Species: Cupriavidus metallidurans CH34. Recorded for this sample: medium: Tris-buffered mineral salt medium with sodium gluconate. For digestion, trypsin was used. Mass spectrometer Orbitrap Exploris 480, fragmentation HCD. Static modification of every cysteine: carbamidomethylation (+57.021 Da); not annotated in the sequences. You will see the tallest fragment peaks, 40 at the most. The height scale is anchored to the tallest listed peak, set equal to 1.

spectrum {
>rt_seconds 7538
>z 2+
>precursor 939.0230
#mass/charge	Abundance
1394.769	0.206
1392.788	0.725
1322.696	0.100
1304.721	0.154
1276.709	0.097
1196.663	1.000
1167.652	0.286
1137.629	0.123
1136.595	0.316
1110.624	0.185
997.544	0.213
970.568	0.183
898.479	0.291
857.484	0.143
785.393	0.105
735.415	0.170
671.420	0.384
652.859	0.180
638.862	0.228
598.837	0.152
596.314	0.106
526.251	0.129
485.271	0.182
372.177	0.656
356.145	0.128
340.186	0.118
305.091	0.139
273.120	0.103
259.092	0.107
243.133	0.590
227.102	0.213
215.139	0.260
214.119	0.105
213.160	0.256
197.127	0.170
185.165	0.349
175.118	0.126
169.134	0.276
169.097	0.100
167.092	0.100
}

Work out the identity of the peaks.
{"y11": 1196.663, "y13": 1392.788, "b3": 372.177, "b2": 243.133, "y6": 671.420, "internal-VL-CO": 185.165, "internal-PV-CO": 169.134, "a2": 215.139, "internal-VL": 213.160, "internal-PE": 227.102, "y9": 970.568, "internal-PV": 197.127, "y11²⁺": 598.837, "y8": 857.484, "internal-PELAD": 526.251, "y1": 175.118, "internal-ELP": 340.186, "internal-EE": 259.092}

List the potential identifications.
IEELPVPELADGQVLVR
P(correct): 99%
Other contenders: none close

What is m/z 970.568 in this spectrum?
That's y9 at m/z 970.568, in other words the last 9 residues (LADGQVLVR), charge 1+.